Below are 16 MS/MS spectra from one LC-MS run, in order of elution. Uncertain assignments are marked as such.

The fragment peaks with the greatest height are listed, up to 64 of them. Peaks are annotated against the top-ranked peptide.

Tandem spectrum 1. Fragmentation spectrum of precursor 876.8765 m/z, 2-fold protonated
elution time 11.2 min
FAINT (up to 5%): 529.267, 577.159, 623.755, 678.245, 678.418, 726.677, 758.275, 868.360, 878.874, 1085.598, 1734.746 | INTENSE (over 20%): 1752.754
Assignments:
529.267,b(5)+
623.755,b(13)++
868.360,p-NH3++
1752.754,p+
Best match: DAVKDGGDNTSGEESSGK
Posterior probability: 0.60
Alternative assignments: anything else (0.40)

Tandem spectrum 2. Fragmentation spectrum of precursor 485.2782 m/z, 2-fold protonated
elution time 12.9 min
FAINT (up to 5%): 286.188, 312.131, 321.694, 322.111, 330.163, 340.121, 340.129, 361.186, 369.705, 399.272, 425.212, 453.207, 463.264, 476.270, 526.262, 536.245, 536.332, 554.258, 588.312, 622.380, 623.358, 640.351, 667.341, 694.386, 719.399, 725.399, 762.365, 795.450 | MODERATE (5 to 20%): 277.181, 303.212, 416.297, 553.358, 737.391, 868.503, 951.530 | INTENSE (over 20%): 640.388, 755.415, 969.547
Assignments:
303.212,y(2)+
416.297,y(3)+
553.358,y(4)+
277.181,y(4)++
640.388,y(5)+
755.415,y(6)+
868.503,y(7)+
330.163,b(3)+
554.258,b(5)+
667.341,b(6)+
286.188,y(2)-NH3+
399.272,y(3)-NH3+
536.332,y(4)-NH3+
622.380,y(5)-H2O+
623.358,y(5)-NH3+
536.245,b(5)-H2O+
526.262,a(5)+
476.270,p-H2O++
969.547,p+
453.207,internal IDSH
Best match: TIDSHIKR
Posterior probability: 0.99
Modified residues: none
Formula: C41H72N14O13
Monoisotopic mass: 968.5403 Da
Precursor mass error: +1.6 ppm

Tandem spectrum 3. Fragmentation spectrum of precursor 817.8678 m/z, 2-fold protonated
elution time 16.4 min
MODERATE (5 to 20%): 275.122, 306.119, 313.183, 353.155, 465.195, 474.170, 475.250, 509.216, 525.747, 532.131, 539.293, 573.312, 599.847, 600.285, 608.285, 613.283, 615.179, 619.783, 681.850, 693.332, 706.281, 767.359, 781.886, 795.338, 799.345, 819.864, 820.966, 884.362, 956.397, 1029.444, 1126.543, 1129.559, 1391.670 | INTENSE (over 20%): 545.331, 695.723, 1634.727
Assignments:
475.250,y(3)+
956.397,y(7)+
509.216,b(5)+
608.285,b(6)+
Best match: ADGHQVAYGTC[Carbamidomethyl]YHR
Posterior probability: 0.90
Modified residues: carbamidomethylation on C11
Formula: C69H99N23O22S
Monoisotopic mass: 1633.7056 Da
Precursor mass error: +9.5 ppm

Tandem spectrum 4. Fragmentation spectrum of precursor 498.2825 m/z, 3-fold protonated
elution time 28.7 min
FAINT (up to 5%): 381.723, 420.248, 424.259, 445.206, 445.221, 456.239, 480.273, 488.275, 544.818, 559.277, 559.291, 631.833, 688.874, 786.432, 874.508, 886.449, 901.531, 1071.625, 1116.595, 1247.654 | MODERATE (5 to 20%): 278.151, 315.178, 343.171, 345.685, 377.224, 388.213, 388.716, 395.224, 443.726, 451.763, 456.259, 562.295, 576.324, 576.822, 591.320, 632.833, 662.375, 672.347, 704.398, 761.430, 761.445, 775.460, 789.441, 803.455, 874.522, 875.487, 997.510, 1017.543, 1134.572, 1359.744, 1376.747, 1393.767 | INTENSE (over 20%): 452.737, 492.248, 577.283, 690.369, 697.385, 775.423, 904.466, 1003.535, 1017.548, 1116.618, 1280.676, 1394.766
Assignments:
278.151,y(2)+
377.224,y(3)+
492.248,y(4)+
591.320,y(5)+
704.398,y(6)+
576.324,y(10)++
1280.676,y(11)+
1393.767,y(12)+
697.385,y(12)++
789.441,b(7)+
395.224,b(7)++
451.763,b(8)++
1116.618,b(10)+
631.833,y(11)-H2O++
1376.747,y(12)-NH3+
688.874,y(12)-NH3++
761.445,a(7)+
343.171,internal EGR
456.259,internal LEGR
562.295,internal PHIVD
576.822,y(10)++ iso1
Best match: VLEGRPHIVDVMK
Posterior probability: 0.99
Modified residues: none
Formula: C66H113N19O18S
Monoisotopic mass: 1491.8232 Da
Precursor mass error: +1.7 ppm

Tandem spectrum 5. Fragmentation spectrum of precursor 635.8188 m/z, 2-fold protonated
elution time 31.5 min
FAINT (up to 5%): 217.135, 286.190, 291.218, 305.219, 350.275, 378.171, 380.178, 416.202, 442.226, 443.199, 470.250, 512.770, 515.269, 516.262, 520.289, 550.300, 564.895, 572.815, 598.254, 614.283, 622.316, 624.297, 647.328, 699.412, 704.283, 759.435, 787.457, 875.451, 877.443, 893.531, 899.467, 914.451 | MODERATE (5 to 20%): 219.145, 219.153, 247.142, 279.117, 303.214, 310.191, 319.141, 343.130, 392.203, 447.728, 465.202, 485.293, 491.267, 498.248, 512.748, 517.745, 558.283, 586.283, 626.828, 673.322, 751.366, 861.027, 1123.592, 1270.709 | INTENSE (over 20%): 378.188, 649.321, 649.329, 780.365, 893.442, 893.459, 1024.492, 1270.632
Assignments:
303.214,y(2)+
649.329,y(6)+
780.365,y(7)+
893.459,y(8)+
1024.492,y(9)+
512.748,y(9)++
586.283,y(10)++
247.142,b(2)+
378.188,b(3)+
491.267,b(4)+
622.316,b(5)+
286.190,y(2)-NH3+
875.451,y(8)-H2O+
219.153,a(2)+
1270.632,p+
279.117,internal FM
392.203,internal FML
Best match: VFMLMSSGDKR
Posterior probability: 0.99
Modified residues: none
Formula: C54H91N15O16S2
Monoisotopic mass: 1269.6210 Da
Precursor mass error: +1.6 ppm

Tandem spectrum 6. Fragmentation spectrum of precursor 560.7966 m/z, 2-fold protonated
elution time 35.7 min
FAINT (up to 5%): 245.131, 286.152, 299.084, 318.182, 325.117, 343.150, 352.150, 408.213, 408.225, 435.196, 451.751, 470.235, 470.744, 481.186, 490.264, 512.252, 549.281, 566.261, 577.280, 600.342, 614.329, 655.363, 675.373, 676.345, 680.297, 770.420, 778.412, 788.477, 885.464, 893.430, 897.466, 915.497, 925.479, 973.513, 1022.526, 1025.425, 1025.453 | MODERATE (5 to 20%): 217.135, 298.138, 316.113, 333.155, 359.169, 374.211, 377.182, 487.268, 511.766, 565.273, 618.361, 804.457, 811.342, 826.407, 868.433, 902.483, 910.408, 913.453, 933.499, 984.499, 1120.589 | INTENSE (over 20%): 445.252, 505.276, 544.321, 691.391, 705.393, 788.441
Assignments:
374.211,y(3)+
445.252,y(4)+
544.321,y(5)+
691.391,y(6)+
788.441,y(7)+
902.483,y(8)+
451.751,y(8)++
973.513,y(9)+
487.268,y(9)++
333.155,b(3)+
577.280,b(5)+
676.345,b(6)+
286.152,y(2)-NH3+
885.464,y(8)-NH3+
549.281,a(5)+
1120.589,p+
318.182,internal FVA
359.169,internal NPF
614.329,internal PFVAAQ
Best match: FANPFVAAQR
Posterior probability: 0.99
Modified residues: none
Formula: C52H77N15O13
Monoisotopic mass: 1119.5825 Da
Precursor mass error: -3.5 ppm
Probably mixed in: GEEVSIPGFGK, charge 2, m/z 560.29; its peaks: b(3)+ 316.113, y(4)+ 408.225, y(5)+ 505.276, y(6)+ 618.361, y(7)+ 705.393, y(8)+ 804.457, y(9)+ 933.499

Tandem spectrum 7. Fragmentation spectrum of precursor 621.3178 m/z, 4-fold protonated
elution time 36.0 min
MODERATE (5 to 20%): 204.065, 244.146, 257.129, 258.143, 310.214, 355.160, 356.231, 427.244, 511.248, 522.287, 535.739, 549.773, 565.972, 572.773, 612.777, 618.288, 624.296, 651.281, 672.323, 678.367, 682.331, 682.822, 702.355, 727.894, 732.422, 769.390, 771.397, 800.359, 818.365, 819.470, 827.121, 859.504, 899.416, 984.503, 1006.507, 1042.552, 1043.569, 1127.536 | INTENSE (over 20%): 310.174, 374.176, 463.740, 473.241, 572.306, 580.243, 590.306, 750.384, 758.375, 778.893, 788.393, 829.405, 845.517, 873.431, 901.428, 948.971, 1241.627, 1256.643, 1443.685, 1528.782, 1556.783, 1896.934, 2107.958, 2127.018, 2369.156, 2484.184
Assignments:
310.174,y(2)+
473.241,y(3)+
572.306,y(4)+
758.375,y(6)+
829.405,y(7)+
463.740,y(8)++
1127.536,y(11)+
682.331,y(13)++
2127.018,y(20)+
771.397,y(22)+++
2369.156,y(23)+
356.231,b(4)+
788.393,b(8)+
1006.507,b(10)+
1256.643,b(12)+
678.367,b(13)++
750.384,b(15)++
1556.783,b(16)+
778.893,b(16)++
1896.934,y(18)-H2O+
948.971,y(18)-H2O++
1528.782,a(16)+
1241.627,p++
355.160,internal PAGE
580.243,internal PDYGF
651.281,internal PDYGFA
Best match: IGGKPDYGFALHVGSGPAGEVYYK
Posterior probability: 0.99
Modified residues: none
Formula: C116H168N28O33
Monoisotopic mass: 2481.2329 Da
Precursor mass error: +3.7 ppm

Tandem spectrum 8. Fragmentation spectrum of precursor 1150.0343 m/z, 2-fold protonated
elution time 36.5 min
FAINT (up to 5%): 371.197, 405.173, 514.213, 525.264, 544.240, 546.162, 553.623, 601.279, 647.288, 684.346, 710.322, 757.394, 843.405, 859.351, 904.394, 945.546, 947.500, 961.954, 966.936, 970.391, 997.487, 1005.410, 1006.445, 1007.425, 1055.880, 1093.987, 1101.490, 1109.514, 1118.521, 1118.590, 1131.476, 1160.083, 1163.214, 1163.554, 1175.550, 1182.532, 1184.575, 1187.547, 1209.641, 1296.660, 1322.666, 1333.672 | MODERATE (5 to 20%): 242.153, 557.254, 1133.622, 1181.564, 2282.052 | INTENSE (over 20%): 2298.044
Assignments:
710.322,y(6)+
997.487,y(9)+
1181.564,y(11)+
242.153,b(2)+
371.197,b(3)+
1005.410,b(9)+
1118.521,b(10)+
1163.554,y(11)-H2O+
859.351,b(8)-NH3+
1101.490,b(10)-NH3+
Best match: QLESMGETELPSSTVGEM[Oxidation]VMK
Posterior probability: 0.50
Alternative assignments: QLESMGETELPSSTVGEMVM[Oxidation]K (0.40)

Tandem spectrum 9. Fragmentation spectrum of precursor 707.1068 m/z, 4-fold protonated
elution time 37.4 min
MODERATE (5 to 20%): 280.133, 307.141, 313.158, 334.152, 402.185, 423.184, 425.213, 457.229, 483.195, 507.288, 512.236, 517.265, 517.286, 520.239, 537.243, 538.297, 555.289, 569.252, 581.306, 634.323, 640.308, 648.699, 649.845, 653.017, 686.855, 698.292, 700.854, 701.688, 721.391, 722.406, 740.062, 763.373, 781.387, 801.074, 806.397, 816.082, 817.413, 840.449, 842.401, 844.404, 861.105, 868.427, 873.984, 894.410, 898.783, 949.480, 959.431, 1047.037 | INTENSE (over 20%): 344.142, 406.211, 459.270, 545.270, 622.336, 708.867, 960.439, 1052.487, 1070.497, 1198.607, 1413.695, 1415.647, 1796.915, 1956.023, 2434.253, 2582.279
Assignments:
459.270,y(5)+
622.336,y(6)+
721.391,y(7)+
1956.023,y(18)+
1047.037,y(19)++
2434.253,y(22)+
861.105,y(23)+++
898.783,y(24)+++
806.397,b(7)-CH4SO+
512.236,internal PDVAE
Best match: MLM[Oxidation]NNLHPDVAERPEELVVYGGIGR
Posterior probability: 0.65
Alternative assignments: M[Oxidation]LMNNLHPDVAERPEELVVYGGIGR (0.25)

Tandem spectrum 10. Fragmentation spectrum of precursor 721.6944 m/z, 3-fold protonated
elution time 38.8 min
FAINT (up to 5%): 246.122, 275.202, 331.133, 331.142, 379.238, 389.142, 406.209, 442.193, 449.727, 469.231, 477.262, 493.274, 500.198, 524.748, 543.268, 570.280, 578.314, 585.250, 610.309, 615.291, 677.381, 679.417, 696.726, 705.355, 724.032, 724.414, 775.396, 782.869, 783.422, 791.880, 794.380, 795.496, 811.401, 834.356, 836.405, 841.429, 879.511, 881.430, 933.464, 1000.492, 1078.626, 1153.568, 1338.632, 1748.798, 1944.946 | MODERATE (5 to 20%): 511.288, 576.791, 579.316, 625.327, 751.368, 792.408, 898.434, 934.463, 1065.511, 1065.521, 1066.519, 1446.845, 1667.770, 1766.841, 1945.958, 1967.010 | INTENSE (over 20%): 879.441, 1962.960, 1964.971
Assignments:
477.262,y(4)+
578.314,y(5)+
677.381,y(6)+
792.408,y(7)+
879.441,y(8)+
1065.521,y(9)+
1338.632,y(11)+
1667.770,y(14)+
1766.841,y(15)+
933.464,y(16)++
1962.960,y(17)+
524.748,y(9)-NH3++
1748.798,y(15)-H2O+
1944.946,y(17)-H2O+
1945.958,y(17)-NH3+
379.238,b(4)-H2O+
389.142,internal WSD
511.288,internal PVVSQ
625.327,internal PVVSQN
Best match: SLPVVSQNWSWSDVTSDKK
Posterior probability: 0.99
Modified residues: none
Formula: C96H147N25O32
Monoisotopic mass: 2162.0644 Da
Precursor mass error: -1.4 ppm

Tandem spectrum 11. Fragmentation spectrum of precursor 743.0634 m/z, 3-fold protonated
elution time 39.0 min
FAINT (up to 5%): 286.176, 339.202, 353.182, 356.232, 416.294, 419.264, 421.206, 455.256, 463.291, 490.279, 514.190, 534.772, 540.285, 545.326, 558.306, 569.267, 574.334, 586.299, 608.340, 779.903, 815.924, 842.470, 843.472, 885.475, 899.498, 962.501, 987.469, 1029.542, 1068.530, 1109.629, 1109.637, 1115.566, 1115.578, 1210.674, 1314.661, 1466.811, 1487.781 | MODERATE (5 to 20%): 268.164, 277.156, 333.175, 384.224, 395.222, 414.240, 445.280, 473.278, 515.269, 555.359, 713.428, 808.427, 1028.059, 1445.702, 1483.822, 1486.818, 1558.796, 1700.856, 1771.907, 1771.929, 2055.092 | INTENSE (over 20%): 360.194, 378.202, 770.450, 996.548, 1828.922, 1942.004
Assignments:
416.294,y(3)+
713.428,y(6)+
842.470,y(7)+
1115.566,y(10)+
1314.661,y(12)+
1445.702,y(13)+
1558.796,y(14)+
779.903,y(14)++
1700.856,y(16)+
1771.907,y(17)+
1828.922,y(18)+
1942.004,y(19)+
2055.092,y(20)+
1028.059,y(20)++
286.176,b(3)+
962.501,y(19)-H2O++
268.164,b(3)-H2O+
Best match: ATIIGAAALMAQSGEEPAELRK
Posterior probability: 0.98
Modified residues: none
Formula: C95H163N27O32S
Monoisotopic mass: 2226.1678 Da
Precursor mass error: +0.2 ppm
Probably mixed in: LYTLPEPVTLNAR, charge 2, m/z 743.92; its peaks: b(2)+ 277.156, b(3)+ 378.202, y(5)+ 574.334, y(7)+ 770.450, y(8)+ 899.498, y(9)+ 996.548, y(10)+ 1109.629, y(11)+ 1210.674

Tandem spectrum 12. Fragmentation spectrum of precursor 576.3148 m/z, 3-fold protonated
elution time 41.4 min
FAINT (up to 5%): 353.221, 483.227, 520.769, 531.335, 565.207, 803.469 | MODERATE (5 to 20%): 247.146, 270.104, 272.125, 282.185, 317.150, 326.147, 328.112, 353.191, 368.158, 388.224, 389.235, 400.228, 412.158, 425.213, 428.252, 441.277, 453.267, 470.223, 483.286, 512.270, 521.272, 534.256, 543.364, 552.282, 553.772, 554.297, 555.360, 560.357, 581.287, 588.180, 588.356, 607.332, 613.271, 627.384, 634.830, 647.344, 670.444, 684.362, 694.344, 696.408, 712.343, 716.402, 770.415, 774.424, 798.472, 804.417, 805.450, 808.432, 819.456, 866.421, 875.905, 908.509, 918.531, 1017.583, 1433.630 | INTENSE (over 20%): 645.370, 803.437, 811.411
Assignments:
388.224,y(4)+
588.356,y(6)+
645.370,y(7)+
716.402,y(8)+
803.437,y(9)+
712.343,b(7)+
811.411,b(8)+
607.332,y(13)-H2O++
770.415,y(16)-NH3++
694.344,b(7)-H2O+
328.112,internal DPD
Best match: VALDPDTVLSAGSLAAAR
Posterior probability: 0.90
Modified residues: none
Formula: C74H127N21O26
Monoisotopic mass: 1725.9261 Da
Precursor mass error: -2.0 ppm

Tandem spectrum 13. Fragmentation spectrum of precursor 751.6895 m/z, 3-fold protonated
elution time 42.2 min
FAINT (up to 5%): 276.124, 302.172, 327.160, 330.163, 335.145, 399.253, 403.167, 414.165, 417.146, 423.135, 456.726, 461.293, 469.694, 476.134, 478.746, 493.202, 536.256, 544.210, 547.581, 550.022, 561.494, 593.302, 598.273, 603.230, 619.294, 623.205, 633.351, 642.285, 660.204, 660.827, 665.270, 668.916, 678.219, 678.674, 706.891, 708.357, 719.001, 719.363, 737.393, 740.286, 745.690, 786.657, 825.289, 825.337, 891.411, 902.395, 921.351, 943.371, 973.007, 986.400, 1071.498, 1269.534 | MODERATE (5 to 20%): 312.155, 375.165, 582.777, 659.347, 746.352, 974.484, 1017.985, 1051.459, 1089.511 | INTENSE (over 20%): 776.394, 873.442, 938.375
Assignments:
719.363,y(7)+
776.394,y(8)+
873.442,y(9)+
974.484,y(10)+
1089.511,y(11)+
403.167,b(4)+
678.219,b(6)+
825.289,b(7)+
938.375,b(8)+
1051.459,b(9)+
478.746,y(10)-H2O++
1071.498,y(11)-H2O+
536.256,y(11)-H2O++
593.302,y(12)-NH3++
660.204,b(6)-H2O+
745.690,p-H2O+++
312.155,internal IDT-H2O
330.163,internal IDT
423.135,internal C[Carbamidomethyl]DF
Best match: AMAEC[Carbamidomethyl]DFILIDTPGGDSAITR
Posterior probability: 0.99
Modified residues: carbamidomethylation on C5
Formula: C95H153N25O34S2
Monoisotopic mass: 2252.0453 Da
Precursor mass error: +0.6 ppm

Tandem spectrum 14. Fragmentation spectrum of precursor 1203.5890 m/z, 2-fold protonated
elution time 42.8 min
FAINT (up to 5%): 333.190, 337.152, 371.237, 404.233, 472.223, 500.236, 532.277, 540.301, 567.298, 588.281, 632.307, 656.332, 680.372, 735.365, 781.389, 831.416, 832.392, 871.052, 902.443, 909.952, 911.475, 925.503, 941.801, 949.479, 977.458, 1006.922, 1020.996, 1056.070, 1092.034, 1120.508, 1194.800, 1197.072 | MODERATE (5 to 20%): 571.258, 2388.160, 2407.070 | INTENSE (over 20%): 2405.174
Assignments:
333.190,y(3)+
404.233,y(4)+
567.298,y(5)+
680.372,y(6)+
337.152,b(3)+
571.258,b(5)+
909.952,y(16)-NH3++
Best match: [Gln->pyro-Glu]-QPQYAPQSVEEQVC[Carbamidomethyl]VIYAGTR
Posterior probability: 0.90
Modified residues: cyclisation to pyroglutamate on the N-terminus and carbamidomethylation on C14
Formula: C105H160N28O35S
Monoisotopic mass: 2405.1322 Da
Precursor mass error: +13.0 ppm

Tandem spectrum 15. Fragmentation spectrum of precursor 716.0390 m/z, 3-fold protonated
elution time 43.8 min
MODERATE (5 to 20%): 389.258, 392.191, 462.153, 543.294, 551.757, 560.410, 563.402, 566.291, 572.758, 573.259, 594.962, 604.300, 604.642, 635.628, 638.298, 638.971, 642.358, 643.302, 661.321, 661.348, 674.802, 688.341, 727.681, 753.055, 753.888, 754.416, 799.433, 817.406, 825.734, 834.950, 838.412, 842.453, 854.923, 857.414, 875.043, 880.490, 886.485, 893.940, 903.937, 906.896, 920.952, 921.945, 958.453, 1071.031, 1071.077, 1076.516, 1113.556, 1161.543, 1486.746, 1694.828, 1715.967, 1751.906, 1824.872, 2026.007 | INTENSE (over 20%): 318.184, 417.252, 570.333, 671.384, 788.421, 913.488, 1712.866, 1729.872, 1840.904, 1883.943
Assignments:
570.333,y(5)+
671.384,y(6)+
799.433,y(7)+
913.488,y(8)+
1113.556,y(10)+
1729.872,y(16)+
318.184,b(3)+
417.252,b(4)+
642.358,b(7)+
886.485,b(9)+
1486.746,y(13)-H2O+
1712.866,y(16)-NH3+
1840.904,b(18)-H2O+
389.258,a(4)+
Best match: VAFVPGAPFFAENQTPNAIR
Posterior probability: 0.90
Modified residues: none
Formula: C100H148N26O27
Monoisotopic mass: 2145.1007 Da
Precursor mass error: -2.6 ppm

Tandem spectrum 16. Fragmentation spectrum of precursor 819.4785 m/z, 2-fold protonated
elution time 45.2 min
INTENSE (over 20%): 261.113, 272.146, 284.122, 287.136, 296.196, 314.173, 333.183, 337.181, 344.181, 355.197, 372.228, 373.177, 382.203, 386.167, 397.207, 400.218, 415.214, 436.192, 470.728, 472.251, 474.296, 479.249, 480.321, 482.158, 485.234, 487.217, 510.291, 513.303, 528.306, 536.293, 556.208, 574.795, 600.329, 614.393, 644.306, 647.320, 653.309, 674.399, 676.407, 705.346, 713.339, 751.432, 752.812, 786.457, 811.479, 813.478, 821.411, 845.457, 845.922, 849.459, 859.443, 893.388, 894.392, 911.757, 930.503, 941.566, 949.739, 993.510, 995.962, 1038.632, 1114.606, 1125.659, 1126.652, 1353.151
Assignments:
474.296,y(4)+
941.566,y(9)+
1038.632,y(10)+
1125.659,y(11)+
676.407,y(13)++
287.136,b(3)+
400.218,b(4)+
513.303,b(5)+
600.329,b(6)+
382.203,b(4)-H2O+
Best match: GQTLISPSPLGLVLDK
Posterior probability: 0.90
Modified residues: none
Formula: C74H128N18O23
Monoisotopic mass: 1636.9400 Da
Precursor mass error: +1.5 ppm

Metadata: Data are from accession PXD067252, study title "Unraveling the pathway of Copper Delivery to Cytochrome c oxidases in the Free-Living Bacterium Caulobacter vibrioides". Biological source: Caulobacter vibrioides NA1000. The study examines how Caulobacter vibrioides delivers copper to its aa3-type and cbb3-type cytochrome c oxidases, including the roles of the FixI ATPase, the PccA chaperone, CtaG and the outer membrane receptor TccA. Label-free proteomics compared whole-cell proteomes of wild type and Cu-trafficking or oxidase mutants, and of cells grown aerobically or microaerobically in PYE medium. Proteins were proteolysed with trypsin. Instrument of acquisition: timsTOF Pro.